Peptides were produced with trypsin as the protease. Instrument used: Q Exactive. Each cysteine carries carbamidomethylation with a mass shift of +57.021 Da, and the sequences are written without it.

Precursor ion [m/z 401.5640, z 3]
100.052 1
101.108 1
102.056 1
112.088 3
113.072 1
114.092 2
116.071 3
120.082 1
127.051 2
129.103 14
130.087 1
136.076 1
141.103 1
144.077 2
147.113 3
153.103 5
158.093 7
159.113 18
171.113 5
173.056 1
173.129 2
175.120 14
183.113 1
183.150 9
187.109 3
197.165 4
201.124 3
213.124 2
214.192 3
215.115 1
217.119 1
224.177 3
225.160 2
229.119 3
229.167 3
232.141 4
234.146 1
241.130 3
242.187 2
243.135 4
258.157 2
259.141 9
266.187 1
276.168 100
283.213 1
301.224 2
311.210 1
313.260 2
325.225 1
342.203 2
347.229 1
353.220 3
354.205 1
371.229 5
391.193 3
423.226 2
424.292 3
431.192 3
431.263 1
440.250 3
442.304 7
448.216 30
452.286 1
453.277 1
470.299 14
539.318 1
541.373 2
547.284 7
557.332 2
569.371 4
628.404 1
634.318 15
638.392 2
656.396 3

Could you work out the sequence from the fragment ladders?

At charge 3+, a precursor m/z of 401.5640 gives a neutral mass of 1201.670 Da.

y series, read from the C-terminus, beginning at water plus a proton (19.018):
y1 175.120: +156.102 = R
y2 276.168: +101.048 = T
y3 391.193: +115.025 = D
y4 448.216: +57.023 = G
y5 547.284: +99.068 = V
y6 634.318: +87.034 = S
From the last y ion to the whole peptide (MH+): 568.36 = a stretch of undetermined residues

b series, N-terminal end first, starting from the mass of a proton (1.007):
b2 242.187: +241.180 = a gap consistent with K + L/I
b3 371.229: +129.042 = E
b4 470.299: +99.070 = V
b5 569.371: +99.072 = V
b6 656.396: +87.025 = S

Partial sequence: (241.180 Da)EVVSVGDTR.

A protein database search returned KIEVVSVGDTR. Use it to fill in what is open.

241.180 Da is KI, whose residues add up to 241.179.
Peptide mass: 1201.667 Da (calculated).

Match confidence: 0.99
Peak assignments:
mz,ion
175.12,y1
276.17,y2
391.19,y3
448.22,y4
547.28,y5
634.32,y6
242.19,b2
371.23,b3
470.30,b4
569.37,b5
656.40,b6
158.09,y1-NH3
258.16,y2-H2O
259.14,y2-NH3
431.19,y4-NH3
224.18,b2-H2O
225.16,b2-NH3
353.22,b3-H2O
354.21,b3-NH3
452.29,b4-H2O
453.28,b4-NH3
638.39,b6-H2O
101.11,a1
214.19,a2
442.30,a4
541.37,a5
628.40,a6
159.11,int VS-CO
173.06,int GD
187.11,int VS
201.12,int EV-CO
229.12,int EV
243.14,int IE
342.20,int IEV
102.06,Imm-E
112.09,Imm-R-NH3